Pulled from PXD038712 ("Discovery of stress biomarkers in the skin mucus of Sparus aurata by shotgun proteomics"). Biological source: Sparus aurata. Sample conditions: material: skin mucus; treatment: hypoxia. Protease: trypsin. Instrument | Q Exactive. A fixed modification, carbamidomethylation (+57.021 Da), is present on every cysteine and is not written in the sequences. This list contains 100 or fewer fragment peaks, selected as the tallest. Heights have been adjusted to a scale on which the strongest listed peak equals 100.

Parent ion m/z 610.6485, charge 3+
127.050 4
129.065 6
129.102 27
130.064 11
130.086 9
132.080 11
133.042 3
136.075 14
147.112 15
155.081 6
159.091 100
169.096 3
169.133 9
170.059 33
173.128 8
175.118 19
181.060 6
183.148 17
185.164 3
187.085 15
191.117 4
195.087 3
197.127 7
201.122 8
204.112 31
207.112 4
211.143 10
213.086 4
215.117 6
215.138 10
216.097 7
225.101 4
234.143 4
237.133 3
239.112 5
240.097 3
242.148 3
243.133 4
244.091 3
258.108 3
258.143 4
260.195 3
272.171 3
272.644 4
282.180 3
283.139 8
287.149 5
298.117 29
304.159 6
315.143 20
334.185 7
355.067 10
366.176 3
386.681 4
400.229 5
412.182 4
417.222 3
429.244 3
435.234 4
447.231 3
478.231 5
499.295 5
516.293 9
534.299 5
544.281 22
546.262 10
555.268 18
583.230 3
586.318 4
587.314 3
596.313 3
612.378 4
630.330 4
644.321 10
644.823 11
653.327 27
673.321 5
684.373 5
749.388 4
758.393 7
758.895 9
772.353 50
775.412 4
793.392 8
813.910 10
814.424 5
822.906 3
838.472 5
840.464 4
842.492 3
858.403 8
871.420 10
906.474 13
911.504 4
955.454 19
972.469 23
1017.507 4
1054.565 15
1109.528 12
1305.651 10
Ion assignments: imm. W (159.091), y_6 (772.353), b_2-NH3 (298.117), y_11(2+) (653.327), y_8 (972.469), b_2 (315.143), y_1 (175.118), y_9(2+) (555.268), internal PI-CO (183.148), y_9 (1109.528), y_11-H2O(2+) isotope (644.823), y_11-H2O(2+) (644.321), y_7 (871.420), y_11 (1305.651), y_9-H2O(2+) (546.262), internal PI (211.143), y_14-NH3(2+) (813.910), internal PV-CO (169.133), y_13(2+) isotope (758.895), internal TV-CO (173.128), internal TV (201.122), internal NE-CO (216.097), y_13(2+) (758.393), internal PV (197.127), internal PVH (334.185), y_2 (304.159), a_2 (287.149), internal PVHTV (534.299), internal HT (239.112), y_13-H2O(2+) (749.388), internal PVHT (435.234), y_6(2+) (386.681), internal NE (244.091), internal VH (237.133)
Match: WQPIPVHTVPQNEER
Certainty: high
Elemental formula: C82H124N24O24
Calculated mass: 1828.9220 Da
Mass error: +0.9 ppm
Explained intensity: 51%
Bonds covered: 8 of 14
From protein: Lysosomal acid phosphatase (ACP2, A0A671U5Z9)
Residues: 128-142
Protein's organism: Sparus aurata
Measured neutral mass: 1828.924 Da
Order taken from the database: W1-Q2, P3-I4, P5-V6, P10-E13